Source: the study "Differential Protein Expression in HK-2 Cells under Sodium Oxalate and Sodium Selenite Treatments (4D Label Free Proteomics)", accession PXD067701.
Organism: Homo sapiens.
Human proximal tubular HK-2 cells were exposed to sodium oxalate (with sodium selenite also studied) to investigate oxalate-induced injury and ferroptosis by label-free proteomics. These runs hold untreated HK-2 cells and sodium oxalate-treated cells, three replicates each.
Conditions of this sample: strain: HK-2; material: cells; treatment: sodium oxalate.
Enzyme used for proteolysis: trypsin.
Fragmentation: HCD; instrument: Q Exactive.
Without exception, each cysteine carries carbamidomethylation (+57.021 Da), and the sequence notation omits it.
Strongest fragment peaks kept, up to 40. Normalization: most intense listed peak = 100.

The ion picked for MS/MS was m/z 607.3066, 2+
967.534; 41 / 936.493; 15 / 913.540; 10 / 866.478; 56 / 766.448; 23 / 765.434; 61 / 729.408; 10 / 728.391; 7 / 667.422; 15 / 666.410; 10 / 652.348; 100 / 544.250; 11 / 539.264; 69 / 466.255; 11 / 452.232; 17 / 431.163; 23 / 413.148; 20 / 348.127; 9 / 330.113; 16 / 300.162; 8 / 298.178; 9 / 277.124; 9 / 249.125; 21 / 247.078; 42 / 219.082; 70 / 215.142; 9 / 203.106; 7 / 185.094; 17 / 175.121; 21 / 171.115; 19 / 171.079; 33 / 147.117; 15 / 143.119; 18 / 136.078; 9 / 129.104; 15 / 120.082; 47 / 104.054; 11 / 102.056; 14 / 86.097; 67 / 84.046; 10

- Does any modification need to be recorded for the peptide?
  No.

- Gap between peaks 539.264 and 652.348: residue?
  Subtraction gives 113.084, which matches the residue mass of leucine or isoleucine (L/I) (113.084).

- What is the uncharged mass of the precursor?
  1212.599 Da; that is (m/z − 1.00728) times 2.

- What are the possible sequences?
  DMTTLLSYNR
Confidence: very high, 99%

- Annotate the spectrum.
  652.348	y5
219.082	a2
539.264	y4
86.097	L/I immonium
765.434	y6
866.478	y7
247.078	b2
967.534	y8
431.163	b4-18
175.121	y1
452.232	y3
185.094	internal TT-18
330.113	b3-18
544.250	b5-18
104.054	M immonium
136.078	Y immonium
215.142	internal TL
348.127	b3
203.106	internal TT